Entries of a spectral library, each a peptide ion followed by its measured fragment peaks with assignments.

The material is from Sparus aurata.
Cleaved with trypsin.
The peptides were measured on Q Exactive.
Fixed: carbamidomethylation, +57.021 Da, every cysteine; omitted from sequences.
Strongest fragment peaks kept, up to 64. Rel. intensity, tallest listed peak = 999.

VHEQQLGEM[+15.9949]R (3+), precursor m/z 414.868
444.222 <999> y4-CH4SO,
86.097 <987> immonium L/I,
508.220 <850> y4,
622.297 <378> b5,
237.135 <372> b2,
258.157 <334> y2-CH4SO,
511.264 <333>,
494.237 <268> b4,
366.178 <226> b3,
110.072 <203> immonium H,
104.054 <161> immonium M,
175.120 <160> y1,
322.156 <160> y2,
557.307 <146> y5-CH4SO,
102.056 <144> immonium E,
101.072 <136> immonium Q,
337.169 <127>,
129.103 <124>,
197.129 <111>,
247.622 <101> b4 2+,
621.305 <100> y5,
155.082 <89>,
387.199 <88> y3-CH4SO,
220.109 <86>,
451.197 <86> y3,
166.062 <82>,
605.269 <82> b5-NH3,
328.165 <74>,
417.199 <72>,
632.308 <70>,
383.205 <70>,
130.087 <67>,
565.265 <67>,
129.067 <65>,
256.136 <62>,
696.306 <62>,
147.113 <59>,
517.273 <59>,
267.110 <58> int HE,
235.094 <58>,
187.091 <58>,
238.617 <56> b4-H2O 2+,
251.151 <54>,
240.098 <53>,
311.652 <52> b5 2+,
402.284 <51>,
241.131 <50>,
501.269 <48>,
551.223 <46>,
159.077 <45>,
594.300 <45> a5,
386.216 <43>,
423.164 <43>,
427.194 <41>,
209.140 <40> a2,
303.215 <40>,
523.226 <40> int HEQQ,
426.212 <37>,
531.328 <33>,
377.157 <33>,
234.125 <33>,
464.768 <33>,
233.625 <33>,
297.655 <32>
ID confidence: high, 99%

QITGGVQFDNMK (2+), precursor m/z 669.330
214.155 <999> a2,
197.129 <681>,
196.144 <612>,
654.291 <527> y5,
1096.505 <432> y10,
120.081 <428> immonium F,
129.102 <335> y1-H2O,
507.221 <326> y4,
765.323 <305> y6-NH3,
129.066 <304>,
283.039 <297>,
440.213 <268> b5-NH3,
224.139 <255> b2-H2O,
216.098 <239> int TGG,
660.318 <231> p-H2O 2+,
147.113 <220> y1,
196.550 <211>,
392.195 <209> y3,
1133.464 <208>,
315.166 <205> int TGGV,
881.413 <197> y7,
736.083 <194>,
153.267 <184>,
442.241 <181>,
253.417 <178>,
134.637 <178>,
509.583 <167>,
187.543 <166>,
381.587 <164>,
117.491 <163>,
100.371 <160>,
286.194 <159>
ID confidence: high, 99%

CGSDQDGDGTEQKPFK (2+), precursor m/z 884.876
391.234 <999> y3,
876.367 <410> p-NH3 2+,
1106.545 <366> y10,
934.499 <354> y8,
305.092 <282> b3,
129.102 <251> y1-H2O,
1221.573 <248> y11,
420.119 <227> b4,
663.205 <219> b6,
519.329 <203> y4,
218.060 <200> b2,
294.182 <176> y2,
133.043 <162> a1,
245.129 <155> int PF,
835.252 <153> b8,
274.093 <152>,
147.113 <147> y1,
647.387 <140> y5,
217.133 <125> int PF-CO,
875.869 <120> p-H2O 2+,
127.051 <119>,
204.087 <106>,
1333.606 <104>,
630.362 <104> y5-NH3,
1775.003 <99>,
138.055 <96>,
402.109 <95> b4-H2O,
244.093 <94> int DQ,
776.426 <94> y6,
283.032 <94>,
532.628 <89>,
682.824 <88>,
437.146 <84>,
878.478 <83>,
239.150 <82>,
777.067 <82>,
1096.808 <78>,
481.259 <77>,
152.375 <76>,
902.444 <75>,
446.153 <75> int SDQD,
288.066 <74>,
1109.353 <74>,
547.682 <73>,
126.055 <73>,
417.616 <73>,
442.243 <72>,
871.105 <71>,
124.373 <70>,
515.532 <69>,
190.065 <68> a2,
753.117 <68>,
175.120 <65>,
241.854 <63>,
144.513 <59>
ID confidence: high, 99%